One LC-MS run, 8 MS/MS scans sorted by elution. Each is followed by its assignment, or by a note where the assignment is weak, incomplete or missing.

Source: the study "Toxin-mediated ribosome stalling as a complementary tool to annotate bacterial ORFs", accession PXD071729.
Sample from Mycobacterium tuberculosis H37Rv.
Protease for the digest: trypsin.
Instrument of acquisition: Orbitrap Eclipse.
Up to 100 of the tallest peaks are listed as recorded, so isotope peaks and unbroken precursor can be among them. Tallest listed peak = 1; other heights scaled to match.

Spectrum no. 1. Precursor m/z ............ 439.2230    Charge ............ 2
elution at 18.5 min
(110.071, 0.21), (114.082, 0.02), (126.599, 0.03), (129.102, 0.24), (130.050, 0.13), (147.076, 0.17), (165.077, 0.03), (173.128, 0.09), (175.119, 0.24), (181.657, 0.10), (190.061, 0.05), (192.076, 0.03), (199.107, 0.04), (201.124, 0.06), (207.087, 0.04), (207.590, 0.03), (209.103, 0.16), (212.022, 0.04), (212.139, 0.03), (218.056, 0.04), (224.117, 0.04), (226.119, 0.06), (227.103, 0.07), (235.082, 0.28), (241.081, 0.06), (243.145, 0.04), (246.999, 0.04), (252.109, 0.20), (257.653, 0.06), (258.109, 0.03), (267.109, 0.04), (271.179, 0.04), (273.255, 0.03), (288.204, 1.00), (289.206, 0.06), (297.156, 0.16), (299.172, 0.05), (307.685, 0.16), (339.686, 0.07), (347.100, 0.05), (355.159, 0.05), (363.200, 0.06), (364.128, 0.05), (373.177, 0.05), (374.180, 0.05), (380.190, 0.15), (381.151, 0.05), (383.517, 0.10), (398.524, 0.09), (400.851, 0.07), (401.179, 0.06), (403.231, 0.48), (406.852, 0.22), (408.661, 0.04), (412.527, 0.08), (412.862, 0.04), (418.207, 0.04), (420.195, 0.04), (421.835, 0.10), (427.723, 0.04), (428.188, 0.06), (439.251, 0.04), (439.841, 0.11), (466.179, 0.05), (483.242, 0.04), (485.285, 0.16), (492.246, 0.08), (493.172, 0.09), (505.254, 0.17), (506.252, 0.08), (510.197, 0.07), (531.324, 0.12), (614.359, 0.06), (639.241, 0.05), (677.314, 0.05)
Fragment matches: y1 175.119 | a2 173.128 | b2 201.124 | y3 363.200 | b4 373.177 | y7 677.314 | b4-18 355.159
Match: VTDGAASTR
Probability: 30%
Apparently also in the isolation window: NHEEEM[+15.9949]KDLR [z=3] - b2 252.109 | y2 288.204 | b3 381.151 | y3 403.231 | b4 510.197 | y4 531.324 | b5 639.241

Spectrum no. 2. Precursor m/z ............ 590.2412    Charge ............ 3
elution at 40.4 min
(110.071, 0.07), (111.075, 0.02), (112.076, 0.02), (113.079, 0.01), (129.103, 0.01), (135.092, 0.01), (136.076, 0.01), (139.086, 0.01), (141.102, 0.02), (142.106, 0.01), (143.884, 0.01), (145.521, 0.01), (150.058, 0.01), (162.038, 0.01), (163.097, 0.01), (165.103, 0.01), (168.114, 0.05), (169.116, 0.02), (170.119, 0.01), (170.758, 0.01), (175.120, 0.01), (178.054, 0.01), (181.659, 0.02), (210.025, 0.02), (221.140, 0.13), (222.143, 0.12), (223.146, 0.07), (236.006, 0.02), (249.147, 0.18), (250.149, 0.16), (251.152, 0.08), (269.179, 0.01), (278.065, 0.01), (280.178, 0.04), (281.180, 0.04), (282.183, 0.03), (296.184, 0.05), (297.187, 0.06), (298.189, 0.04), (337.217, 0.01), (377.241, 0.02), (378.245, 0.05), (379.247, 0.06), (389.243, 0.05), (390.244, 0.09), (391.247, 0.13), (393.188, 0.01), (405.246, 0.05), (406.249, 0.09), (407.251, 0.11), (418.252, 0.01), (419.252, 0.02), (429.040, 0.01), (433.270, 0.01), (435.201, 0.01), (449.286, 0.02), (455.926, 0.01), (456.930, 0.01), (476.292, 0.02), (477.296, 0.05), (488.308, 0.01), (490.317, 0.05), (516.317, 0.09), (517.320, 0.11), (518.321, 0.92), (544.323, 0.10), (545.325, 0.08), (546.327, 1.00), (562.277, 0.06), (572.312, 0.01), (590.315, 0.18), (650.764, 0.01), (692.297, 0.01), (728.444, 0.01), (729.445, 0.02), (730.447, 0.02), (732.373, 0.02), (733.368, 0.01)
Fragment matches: none
Match: no confident match

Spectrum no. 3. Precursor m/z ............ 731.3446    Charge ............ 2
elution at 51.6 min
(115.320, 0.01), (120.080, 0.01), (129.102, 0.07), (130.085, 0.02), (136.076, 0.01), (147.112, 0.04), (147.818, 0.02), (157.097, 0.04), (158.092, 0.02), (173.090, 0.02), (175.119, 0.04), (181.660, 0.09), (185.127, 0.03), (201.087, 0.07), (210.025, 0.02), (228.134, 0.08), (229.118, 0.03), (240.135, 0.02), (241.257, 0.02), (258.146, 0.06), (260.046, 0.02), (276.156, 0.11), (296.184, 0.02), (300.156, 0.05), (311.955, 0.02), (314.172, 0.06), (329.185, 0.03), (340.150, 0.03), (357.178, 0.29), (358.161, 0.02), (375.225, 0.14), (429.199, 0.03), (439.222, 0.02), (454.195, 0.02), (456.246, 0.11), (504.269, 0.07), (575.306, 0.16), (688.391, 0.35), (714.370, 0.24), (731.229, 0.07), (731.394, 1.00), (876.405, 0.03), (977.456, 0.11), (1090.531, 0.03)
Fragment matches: y5 575.306 | y9 977.456 | y1 175.119 | y8 876.405 | y10 1090.531 | y1-17 158.092
Match: ADNALTGEDESAIR
Probability: 80%

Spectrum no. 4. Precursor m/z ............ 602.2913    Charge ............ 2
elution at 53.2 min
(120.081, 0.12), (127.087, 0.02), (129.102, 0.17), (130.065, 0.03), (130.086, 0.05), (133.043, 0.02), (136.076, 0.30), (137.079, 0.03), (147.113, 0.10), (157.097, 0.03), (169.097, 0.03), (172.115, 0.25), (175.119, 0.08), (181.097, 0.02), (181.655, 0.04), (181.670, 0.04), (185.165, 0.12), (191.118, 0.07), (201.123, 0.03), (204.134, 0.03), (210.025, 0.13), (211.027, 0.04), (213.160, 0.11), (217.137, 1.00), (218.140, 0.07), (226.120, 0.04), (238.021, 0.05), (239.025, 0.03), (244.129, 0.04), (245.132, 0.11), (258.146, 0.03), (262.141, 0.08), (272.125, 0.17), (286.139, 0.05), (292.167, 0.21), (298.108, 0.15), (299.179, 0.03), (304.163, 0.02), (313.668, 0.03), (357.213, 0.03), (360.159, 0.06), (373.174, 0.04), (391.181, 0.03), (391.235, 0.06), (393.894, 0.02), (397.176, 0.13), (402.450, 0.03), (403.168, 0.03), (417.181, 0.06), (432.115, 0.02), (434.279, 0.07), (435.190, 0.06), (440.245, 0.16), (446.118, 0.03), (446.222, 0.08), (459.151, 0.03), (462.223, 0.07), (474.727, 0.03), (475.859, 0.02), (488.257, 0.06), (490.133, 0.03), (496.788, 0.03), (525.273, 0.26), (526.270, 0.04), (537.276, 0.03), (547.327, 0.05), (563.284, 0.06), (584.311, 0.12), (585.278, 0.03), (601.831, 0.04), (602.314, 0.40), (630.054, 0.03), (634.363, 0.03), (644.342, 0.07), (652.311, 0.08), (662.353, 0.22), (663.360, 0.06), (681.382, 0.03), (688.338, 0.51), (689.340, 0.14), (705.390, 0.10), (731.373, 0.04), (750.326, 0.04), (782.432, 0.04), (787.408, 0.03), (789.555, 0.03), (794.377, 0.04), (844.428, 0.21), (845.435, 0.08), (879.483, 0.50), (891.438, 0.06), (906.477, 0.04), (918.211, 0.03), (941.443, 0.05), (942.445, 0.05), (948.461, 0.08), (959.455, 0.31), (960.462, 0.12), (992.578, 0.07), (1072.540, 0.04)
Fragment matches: none
Match: no confident match

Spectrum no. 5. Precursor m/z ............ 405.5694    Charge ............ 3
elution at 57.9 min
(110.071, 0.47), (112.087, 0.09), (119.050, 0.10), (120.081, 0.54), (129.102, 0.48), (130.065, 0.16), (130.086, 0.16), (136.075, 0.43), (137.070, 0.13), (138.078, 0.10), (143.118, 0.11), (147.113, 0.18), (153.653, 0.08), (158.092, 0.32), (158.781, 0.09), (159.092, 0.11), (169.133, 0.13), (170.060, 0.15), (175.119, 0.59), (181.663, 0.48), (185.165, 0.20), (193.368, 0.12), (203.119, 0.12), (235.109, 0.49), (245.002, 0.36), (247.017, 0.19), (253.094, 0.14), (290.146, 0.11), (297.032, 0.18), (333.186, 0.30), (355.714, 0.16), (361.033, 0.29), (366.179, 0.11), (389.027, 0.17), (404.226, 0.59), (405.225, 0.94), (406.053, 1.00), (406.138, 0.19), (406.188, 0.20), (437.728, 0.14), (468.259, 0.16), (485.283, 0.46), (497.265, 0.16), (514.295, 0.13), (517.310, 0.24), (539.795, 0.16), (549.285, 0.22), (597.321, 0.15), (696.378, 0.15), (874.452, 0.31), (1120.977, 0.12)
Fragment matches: y1 175.119 | b9^2+ 485.283 | y1-17 158.092 | y8 874.452 | y3 333.186 | y5 517.310 | a2 185.165 | y8^2+ 437.728 | immonium R-17 112.087
Match: LVKPEMLASAR
Probability: 75%

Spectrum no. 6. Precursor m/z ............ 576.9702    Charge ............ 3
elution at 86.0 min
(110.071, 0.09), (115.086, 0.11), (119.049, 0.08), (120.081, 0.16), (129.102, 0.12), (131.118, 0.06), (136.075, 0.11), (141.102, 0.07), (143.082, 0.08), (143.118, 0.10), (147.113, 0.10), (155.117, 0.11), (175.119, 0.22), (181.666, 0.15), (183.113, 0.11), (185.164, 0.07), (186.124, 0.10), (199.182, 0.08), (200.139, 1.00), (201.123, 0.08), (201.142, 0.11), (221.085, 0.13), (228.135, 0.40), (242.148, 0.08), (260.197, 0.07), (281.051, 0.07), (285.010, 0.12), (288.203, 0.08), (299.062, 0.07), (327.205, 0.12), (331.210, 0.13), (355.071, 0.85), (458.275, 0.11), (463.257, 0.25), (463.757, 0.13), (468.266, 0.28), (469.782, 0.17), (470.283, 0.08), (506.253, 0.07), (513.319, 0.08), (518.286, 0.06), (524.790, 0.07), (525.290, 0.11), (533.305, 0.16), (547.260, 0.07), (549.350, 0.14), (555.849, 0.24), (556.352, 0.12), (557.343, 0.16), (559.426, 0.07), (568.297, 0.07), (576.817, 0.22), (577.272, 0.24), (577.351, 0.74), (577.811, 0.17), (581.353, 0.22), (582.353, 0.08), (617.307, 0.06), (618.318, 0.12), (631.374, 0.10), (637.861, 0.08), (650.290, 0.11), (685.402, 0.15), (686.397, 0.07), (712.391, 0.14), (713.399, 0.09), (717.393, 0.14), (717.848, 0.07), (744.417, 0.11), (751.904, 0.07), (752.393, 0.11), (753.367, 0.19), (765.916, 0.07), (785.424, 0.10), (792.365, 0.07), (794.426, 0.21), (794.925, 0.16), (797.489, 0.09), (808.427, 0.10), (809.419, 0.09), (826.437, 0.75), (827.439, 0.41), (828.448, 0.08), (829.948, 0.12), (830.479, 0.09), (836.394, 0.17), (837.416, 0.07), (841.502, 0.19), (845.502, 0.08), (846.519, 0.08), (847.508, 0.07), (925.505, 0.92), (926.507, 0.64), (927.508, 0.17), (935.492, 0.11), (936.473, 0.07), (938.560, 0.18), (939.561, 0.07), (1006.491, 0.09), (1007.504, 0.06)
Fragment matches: none
Match: unidentified
Several fragments fit a peptide of similar m/z: NIVNMLHGVR [z=2] - y1 175.119 | b2 228.135 | b3 327.205 | y3 331.210 | y4 468.266 | y5 581.353 | y6 712.391 | y7 826.437 | y8 925.505

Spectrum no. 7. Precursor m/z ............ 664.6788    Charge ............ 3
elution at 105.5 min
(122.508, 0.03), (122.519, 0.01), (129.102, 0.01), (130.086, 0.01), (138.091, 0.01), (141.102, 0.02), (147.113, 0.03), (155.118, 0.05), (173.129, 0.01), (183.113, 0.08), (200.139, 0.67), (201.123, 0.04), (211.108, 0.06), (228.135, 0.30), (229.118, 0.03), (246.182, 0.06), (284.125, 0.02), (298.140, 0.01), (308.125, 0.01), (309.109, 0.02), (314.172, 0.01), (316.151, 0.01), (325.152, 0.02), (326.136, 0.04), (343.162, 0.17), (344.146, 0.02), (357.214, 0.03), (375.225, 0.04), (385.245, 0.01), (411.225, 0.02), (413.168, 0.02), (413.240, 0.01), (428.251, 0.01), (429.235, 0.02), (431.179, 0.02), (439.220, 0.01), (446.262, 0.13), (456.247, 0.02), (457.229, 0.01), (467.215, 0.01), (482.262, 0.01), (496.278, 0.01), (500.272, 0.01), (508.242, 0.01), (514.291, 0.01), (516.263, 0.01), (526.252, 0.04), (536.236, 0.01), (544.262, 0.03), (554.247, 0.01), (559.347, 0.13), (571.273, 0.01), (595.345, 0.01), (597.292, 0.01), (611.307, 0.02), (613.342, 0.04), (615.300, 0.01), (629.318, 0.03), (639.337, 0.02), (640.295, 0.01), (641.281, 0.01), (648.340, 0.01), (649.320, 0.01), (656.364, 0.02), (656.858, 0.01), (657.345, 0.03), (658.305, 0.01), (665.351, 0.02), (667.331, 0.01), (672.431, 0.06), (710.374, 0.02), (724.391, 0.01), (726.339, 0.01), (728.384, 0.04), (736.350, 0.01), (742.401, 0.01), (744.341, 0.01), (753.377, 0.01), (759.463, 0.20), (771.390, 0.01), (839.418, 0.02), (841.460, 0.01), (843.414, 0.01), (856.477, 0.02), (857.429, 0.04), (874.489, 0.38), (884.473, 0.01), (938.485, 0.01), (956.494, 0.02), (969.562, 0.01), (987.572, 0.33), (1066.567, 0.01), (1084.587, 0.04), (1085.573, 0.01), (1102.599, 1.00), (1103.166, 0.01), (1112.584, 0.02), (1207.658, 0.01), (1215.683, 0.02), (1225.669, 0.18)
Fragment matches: none
Match: no peptide assigned
Several fragments fit a peptide of similar m/z: NLDLDSIIAEVK [z=2] - y1 147.113 | b2 228.135 | y2 246.182 | b3 343.162 | y3 375.225 | y4 446.262 | b4 456.247 | y5 559.347 | b5 571.273 | b6 658.305 | y6 672.431 | y7 759.463 | b7 771.390 | y8 874.489 | b8 884.473 | y9 987.572 | y10 1102.599 | y11 1215.683

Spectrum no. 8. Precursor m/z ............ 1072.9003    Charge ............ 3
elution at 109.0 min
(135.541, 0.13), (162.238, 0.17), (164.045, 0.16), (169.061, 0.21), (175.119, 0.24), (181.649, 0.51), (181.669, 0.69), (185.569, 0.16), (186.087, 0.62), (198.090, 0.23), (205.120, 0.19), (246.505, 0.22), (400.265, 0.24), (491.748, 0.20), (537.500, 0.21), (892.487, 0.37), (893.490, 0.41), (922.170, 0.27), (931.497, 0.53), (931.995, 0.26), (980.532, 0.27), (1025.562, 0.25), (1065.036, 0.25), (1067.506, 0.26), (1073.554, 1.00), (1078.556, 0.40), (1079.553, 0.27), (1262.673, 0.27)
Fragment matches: none
Match: no reliable match